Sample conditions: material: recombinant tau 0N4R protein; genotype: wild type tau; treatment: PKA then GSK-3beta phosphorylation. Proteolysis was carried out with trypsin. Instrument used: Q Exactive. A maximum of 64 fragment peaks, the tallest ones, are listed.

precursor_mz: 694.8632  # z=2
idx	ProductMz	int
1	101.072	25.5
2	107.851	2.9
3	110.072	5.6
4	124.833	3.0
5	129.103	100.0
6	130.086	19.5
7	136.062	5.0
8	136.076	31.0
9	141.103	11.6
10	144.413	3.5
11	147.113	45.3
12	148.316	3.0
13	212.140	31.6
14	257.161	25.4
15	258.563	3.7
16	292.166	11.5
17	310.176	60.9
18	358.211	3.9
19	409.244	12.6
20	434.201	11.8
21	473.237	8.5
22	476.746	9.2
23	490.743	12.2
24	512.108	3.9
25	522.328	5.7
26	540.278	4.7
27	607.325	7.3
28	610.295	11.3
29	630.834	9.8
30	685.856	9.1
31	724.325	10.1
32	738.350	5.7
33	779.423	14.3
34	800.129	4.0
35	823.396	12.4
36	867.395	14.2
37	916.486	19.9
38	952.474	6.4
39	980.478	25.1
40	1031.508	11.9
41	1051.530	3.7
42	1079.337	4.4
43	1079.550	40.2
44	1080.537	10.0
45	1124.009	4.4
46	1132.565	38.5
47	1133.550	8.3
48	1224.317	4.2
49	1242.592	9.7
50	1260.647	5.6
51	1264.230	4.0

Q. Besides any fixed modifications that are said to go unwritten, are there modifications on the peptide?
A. Yes, the peptide is modified: carbamidomethylation on the N-terminus.

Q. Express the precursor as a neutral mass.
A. 1387.712 Da [(m/z − 1.00728) × 2].

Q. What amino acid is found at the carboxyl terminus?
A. Lysine, symbol K.

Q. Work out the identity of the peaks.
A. 129.10 -> y1-18, 310.18 -> y2, 147.11 -> y1, 1079.55 -> b10, 1132.57 -> y10, 136.08 -> Y immonium, 101.07 -> a1, 257.16 -> b2, 980.48 -> b9, 916.49 -> y8, 130.09 -> y1-17, 779.42 -> y7, 867.40 -> b8, 409.24 -> y3, 490.74 -> b9^2+, 1031.51 -> y9, 434.20 -> b8^2+, 292.17 -> y2-18, 610.30 -> b5, 630.83 -> y11^2+, 685.86 -> parent-18^2+, 473.24 -> b4, 522.33 -> y4, 738.35 -> b7, 1260.65 -> y11, 110.07 -> H immonium, 540.28 -> b10^2+, 358.21 -> b3

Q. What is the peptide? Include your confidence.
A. [Carbamidomethyl]-AKTDHGAEIVYK (very likely, 85%)

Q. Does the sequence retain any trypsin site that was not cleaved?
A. The peptide has 1, after K2.

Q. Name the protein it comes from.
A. Microtubule-associated protein tau (MAPT, P10636), residues 701 to 712.